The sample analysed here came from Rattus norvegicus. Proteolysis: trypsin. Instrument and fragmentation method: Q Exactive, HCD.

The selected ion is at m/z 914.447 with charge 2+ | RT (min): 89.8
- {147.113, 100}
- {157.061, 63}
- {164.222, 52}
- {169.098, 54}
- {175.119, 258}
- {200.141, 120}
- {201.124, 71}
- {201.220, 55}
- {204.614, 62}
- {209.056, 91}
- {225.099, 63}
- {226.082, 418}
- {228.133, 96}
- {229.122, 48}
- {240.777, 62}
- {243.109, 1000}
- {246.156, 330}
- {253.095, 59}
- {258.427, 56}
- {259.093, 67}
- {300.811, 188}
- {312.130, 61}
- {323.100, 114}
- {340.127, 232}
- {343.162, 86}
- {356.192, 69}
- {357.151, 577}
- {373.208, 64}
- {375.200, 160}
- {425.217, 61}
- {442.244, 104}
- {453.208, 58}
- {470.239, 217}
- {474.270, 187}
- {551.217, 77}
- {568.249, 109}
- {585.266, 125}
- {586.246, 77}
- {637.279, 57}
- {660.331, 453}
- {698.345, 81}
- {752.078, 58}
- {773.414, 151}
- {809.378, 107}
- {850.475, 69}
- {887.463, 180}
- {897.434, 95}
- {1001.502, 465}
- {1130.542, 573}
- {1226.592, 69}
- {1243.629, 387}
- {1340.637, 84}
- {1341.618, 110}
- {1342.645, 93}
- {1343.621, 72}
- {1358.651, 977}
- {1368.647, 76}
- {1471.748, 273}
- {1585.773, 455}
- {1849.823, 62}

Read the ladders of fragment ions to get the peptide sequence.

Given a precursor m/z of 914.447 and a charge of 2+, the neutral mass equals 1826.879 Da.

The y ladder begins at 19.018 (water plus a proton) and is read from the C-terminus:
y1 175.119: +156.101 = R
y2 246.156: +71.037 = A
y3 375.200: +129.044 = E
y4 474.270: +99.070 = V
y? 660.331: +186.061 = a gap consistent with W, or A + D, or E + G
y? 773.414: +113.083 = L/I
y? 887.463: +114.049 = N
y? 1001.502: +114.039 = N
y? 1130.542: +129.040 = E
y? 1243.629: +113.087 = L/I
y? 1358.651: +115.022 = a mass that would fit D
y? 1471.748: +113.097 = L/I
y? 1585.773: +114.025 = N
Gap between the last y ion and the whole peptide (MH+): 242.11 = a gap consistent with E + L/I, or N + Q

b ladder as read from the N-terminus, with a proton (1.007) as the base:
b2 243.109: +242.102 = a gap consistent with N + Q
b3 357.151: +114.042 = N
b4 470.239: +113.088 = L/I
b5 585.266: +115.027 = a mass that would fit D
b6 698.345: +113.079 = L/I

Putting the steps together: (242.102 Da)NL(115.027 Da)LENNL(186.061 Da)VEAR. This is not a full sequence. Each L may be isoleucine.

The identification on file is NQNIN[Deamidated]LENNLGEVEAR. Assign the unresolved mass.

NQ accounts for the 242.102 gap (calc. 242.102).
N[Deamidated] accounts for the 115.027 gap (calc. 115.027).
GE accounts for the 186.061 gap (calc. 186.064).
Peptide mass: 1826.876 Da (calculated).

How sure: 0.99
Annotation:
175.12: y1
246.16: y2
375.20: y3
474.27: y4
660.33: y6
773.41: y7
887.46: y8
1001.50: y9
1130.54: y10
1243.63: y11
1358.65: y12
1471.75: y13
1585.77: y14
243.11: b2
357.15: b3
470.24: b4
585.27: b5
698.35: b6
1226.59: y11-NH3
1340.64: y12-H2O
1341.62: y12-NH3
225.10: b2-H2O
226.08: b2-NH3
340.13: b3-NH3
453.21: b4-NH3
809.38: b7-H2O
442.24: a4
200.14: int. NI-CO
228.13: int. NI
343.16: int. NIN[Deamidated]
356.19: int. QNI